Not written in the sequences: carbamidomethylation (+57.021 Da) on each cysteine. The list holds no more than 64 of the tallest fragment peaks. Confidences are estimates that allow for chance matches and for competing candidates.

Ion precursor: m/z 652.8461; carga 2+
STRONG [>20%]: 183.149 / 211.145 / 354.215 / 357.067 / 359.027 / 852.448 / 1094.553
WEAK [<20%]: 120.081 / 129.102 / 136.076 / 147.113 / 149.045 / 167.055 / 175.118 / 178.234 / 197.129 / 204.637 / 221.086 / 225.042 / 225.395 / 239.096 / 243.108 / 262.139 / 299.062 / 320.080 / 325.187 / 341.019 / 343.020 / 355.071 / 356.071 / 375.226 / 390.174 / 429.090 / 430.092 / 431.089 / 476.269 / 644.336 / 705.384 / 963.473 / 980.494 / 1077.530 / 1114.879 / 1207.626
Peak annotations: 147.11 y1 +K; 262.14 y2 +D; 375.23 y3 +L; 476.27 y4 +T; 705.38 y6 +TQ; 852.45 y7 +F; 980.49 y8 +Q; 1094.55 y9 +N; 1207.63 y10 +I; 211.15 b2 +PI; 325.19 b3 +N; 129.10 y1-H2O; 963.47 y8-NH3; 1077.53 y9-NH3; 183.15 a2; 644.34 precursor-NH3^2; 243.11 int. NQ; 120.08 imm(F)
Best hit: PINQFTQTLDK
Confidence: 0.99
Mass error: +0.3 ppm
Share of listed intensity explained: 52%
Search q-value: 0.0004
Neutral mass: 1303.678 Da
Peptide ends: one end was not made by the enzyme
Residues whose order the peaks leave open: T6-Q7

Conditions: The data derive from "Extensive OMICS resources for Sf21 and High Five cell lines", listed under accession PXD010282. Species in the dataset: Spodoptera frugiperda and Trichoplusia ni. Experimental condition: strain: High Five; material: cells; extract: tryptic peptides, high pH reversed-phase prefractionated; method: MaxQuant Andromeda peak list, HCD FTMS. Proteins were proteolysed with trypsin. Note that fragments of known charge are reported as if singly charged.